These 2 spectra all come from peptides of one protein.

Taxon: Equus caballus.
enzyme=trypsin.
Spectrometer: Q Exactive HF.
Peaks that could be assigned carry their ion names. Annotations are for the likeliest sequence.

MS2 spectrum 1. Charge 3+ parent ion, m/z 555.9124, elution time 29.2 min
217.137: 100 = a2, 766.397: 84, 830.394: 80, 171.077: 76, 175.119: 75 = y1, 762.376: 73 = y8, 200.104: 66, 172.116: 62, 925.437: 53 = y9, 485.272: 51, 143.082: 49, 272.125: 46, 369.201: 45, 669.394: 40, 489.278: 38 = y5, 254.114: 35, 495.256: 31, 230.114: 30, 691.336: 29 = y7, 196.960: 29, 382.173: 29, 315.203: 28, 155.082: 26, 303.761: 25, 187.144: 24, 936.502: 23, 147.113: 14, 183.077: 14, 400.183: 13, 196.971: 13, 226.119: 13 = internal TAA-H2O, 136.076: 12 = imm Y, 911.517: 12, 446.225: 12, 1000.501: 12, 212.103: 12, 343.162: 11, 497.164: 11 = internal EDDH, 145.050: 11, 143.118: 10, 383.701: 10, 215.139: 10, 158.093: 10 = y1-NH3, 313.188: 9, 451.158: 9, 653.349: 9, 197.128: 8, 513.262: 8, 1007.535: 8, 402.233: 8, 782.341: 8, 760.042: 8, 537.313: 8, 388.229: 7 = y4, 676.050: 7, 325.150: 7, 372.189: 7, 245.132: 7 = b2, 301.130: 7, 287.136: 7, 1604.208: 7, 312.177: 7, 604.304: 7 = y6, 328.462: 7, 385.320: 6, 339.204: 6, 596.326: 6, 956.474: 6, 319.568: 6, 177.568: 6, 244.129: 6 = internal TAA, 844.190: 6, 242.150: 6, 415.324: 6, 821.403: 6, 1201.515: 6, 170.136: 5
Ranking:
1. MIEDDHYASDTAAAR, 99%
Probably co-isolated: AQLEPVASPAK/2 at m/z 555.81, with y1 147.11, b2 200.10, b3 313.19, y3 315.20, y4 402.23, y7 669.39, y9 911.52

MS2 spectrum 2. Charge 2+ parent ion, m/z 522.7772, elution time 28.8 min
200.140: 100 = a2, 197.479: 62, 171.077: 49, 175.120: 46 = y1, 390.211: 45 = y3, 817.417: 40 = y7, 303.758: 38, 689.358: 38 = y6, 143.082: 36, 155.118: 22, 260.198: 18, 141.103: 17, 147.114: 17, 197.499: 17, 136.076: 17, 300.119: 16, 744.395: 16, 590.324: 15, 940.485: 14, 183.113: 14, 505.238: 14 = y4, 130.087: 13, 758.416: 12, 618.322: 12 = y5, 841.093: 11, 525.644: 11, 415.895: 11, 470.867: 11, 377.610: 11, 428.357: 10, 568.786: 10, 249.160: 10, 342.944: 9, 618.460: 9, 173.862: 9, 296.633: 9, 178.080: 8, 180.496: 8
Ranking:
1. NIQALDTNR, 99%

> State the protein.
Spectrin alpha, erythrocytic 1 (SPTA1, F6ZK25).